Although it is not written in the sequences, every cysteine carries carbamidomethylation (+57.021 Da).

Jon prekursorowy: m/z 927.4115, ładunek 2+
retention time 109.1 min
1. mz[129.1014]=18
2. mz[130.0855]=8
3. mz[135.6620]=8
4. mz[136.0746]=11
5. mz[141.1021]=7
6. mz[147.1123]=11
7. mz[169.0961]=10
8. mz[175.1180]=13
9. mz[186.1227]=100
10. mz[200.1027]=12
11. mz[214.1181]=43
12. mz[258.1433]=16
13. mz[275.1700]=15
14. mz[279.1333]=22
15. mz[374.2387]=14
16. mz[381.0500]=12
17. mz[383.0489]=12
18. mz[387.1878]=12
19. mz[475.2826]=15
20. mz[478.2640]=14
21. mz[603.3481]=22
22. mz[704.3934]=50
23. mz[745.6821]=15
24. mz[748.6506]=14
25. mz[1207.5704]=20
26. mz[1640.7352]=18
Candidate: NVDDGFDNSWTGATVQK
Probability correct: 0.90
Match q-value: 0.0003 | Observed mass: 1852.808 Da | Residues the ladder does not order: N1-V2, D3-W10, G12-A13
Matched peaks: y1-H2O at 129.1014, y1-NH3 at 130.0855, y1 at 147.1123, a2 at 186.1227, b2 at 214.1181, y2-NH3 at 258.1433, y2 at 275.1700, y3 at 374.2387, y4 at 475.2826, y6 at 603.3481, y7 at 704.3934, y15 at 1640.7352

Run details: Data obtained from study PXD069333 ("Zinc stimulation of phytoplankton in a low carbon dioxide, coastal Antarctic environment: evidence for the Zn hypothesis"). Recorded for this sample: organism: marine phytoplankton community (marine metagenome); material: seawater particulate biomass on GFF filter; setting: coastal Antarctic surface ocean, shipboard incubation. Proteolysis: trypsin. Acquisition was done on Orbitrap Fusion.